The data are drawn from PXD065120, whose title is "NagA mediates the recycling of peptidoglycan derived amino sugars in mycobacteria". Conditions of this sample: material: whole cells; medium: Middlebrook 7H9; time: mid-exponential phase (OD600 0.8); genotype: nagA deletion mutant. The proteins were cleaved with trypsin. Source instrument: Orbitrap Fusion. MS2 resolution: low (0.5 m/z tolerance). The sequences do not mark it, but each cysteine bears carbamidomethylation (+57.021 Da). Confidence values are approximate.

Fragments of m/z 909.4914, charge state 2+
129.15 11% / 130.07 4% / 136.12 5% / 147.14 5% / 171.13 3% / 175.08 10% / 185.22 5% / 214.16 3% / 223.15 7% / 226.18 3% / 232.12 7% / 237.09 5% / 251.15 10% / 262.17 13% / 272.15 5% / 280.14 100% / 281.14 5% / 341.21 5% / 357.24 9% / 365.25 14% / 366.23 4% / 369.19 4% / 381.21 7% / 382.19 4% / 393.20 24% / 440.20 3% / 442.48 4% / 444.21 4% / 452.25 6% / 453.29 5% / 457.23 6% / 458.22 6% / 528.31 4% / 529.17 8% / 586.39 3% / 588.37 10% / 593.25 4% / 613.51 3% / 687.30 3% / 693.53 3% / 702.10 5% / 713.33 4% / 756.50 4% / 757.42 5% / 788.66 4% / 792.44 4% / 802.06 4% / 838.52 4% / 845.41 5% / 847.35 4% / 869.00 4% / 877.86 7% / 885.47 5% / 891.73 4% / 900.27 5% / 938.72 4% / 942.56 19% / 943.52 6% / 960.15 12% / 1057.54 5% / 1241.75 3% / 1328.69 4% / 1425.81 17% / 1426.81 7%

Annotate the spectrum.
y1+ +K (147.14), y3+ +PL (357.24), y4+ +S (444.21), y6+ +GS (588.37), y7+ +V (687.30), y9+ +PT (885.47), y10+ +G (942.56), y11+ +D (1057.54), y11++ (529.17), y13+ +AI (1241.75), y14+ +S (1328.69), y15+ +P (1425.81), y17++ +HL (838.52), b3+ +AAH (280.14), b4+ +L (393.20), y1-H2O+ (129.15), b3-H2O+ (262.17), a4+ (365.25), y10+ isotope (943.52), y15+ isotope (1426.81)

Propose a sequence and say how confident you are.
{"AAHLPSAIDGPTVGSSPLK": "99%"}